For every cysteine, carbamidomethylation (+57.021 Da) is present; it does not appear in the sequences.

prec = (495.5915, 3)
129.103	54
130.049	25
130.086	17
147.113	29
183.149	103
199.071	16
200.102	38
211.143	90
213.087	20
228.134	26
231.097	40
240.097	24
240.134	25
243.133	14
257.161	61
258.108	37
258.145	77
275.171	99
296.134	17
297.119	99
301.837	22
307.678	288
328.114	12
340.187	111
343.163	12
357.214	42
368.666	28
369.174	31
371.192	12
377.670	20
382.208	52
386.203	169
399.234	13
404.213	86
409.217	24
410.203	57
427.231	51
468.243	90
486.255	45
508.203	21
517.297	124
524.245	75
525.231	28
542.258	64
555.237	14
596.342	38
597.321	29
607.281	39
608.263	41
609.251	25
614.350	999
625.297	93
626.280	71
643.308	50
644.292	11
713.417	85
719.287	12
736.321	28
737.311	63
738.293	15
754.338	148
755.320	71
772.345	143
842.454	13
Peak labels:
| m/z | ion |
|---|---|
| 147.113 | y1 +K |
| 275.171 | y2 +Q |
| 404.213 | y3 +E |
| 517.297 | y4 +L |
| 614.350 | y5 +P |
| 307.678 | y5^2 |
| 713.417 | y6 +V |
| 357.214 | y6^2 |
| 842.454 | y7 +E |
| 200.102 | b2 +QA |
| 427.231 | b4 +NL |
| 542.258 | b5 +D |
| 643.308 | b6 +T |
| 772.345 | b7 +E |
| 129.103 | y1-H2O |
| 130.086 | y1-NH3 |
| 257.161 | y2-H2O |
| 258.145 | y2-NH3 |
| 386.203 | y3-H2O |
| 596.342 | y5-H2O |
| 597.321 | y5-NH3 |
| 296.134 | b3-H2O |
| 297.119 | b3-NH3 |
| 409.217 | b4-H2O |
| 410.203 | b4-NH3 |
| 524.245 | b5-H2O |
| 525.231 | b5-NH3 |
| 625.297 | b6-H2O |
| 626.280 | b6-NH3 |
| 754.338 | b7-H2O |
| 755.320 | b7-NH3 |
| 399.234 | a4 |
| 183.149 | PL-CO internal |
| 211.143 | PL internal |
| 213.087 | TE-H2O internal |
| 228.134 | NL internal |
| 231.097 | TE internal |
| 240.097 | EQ-H2O internal |
| 243.133 | LE internal |
| 258.108 | EQ internal |
| 340.187 | PLE internal |
| 343.163 | NLD internal |
| 371.192 | LEQ internal |
| 468.243 | PLEQ internal |
Assignment: QANLDTEVPLEQK, 0.99
PTMs: none
Chemical formula: C63H105N17O24
Matched intensity: 88%
Backbone bonds with an ion: 10 of 12
Source protein: General stress protein FMN-binding split barrel domain-containing protein (SMACR_00802, A0A8S8ZZU6)
Residues: 74-86
Protein's organism: Sordaria macrospora
Measured neutral mass: 1483.753 Da

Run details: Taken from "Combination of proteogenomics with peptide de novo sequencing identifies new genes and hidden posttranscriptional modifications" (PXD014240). Sample origin: Sordaria macrospora. Conditions of this sample: strain: R19027 (wild type); genotype: wild type; genome: PRJNA391581; material: mycelium; time: 7 days; medium: BMM liquid medium; method: trypsin digestion, pH 8. Protein cleavage by trypsin.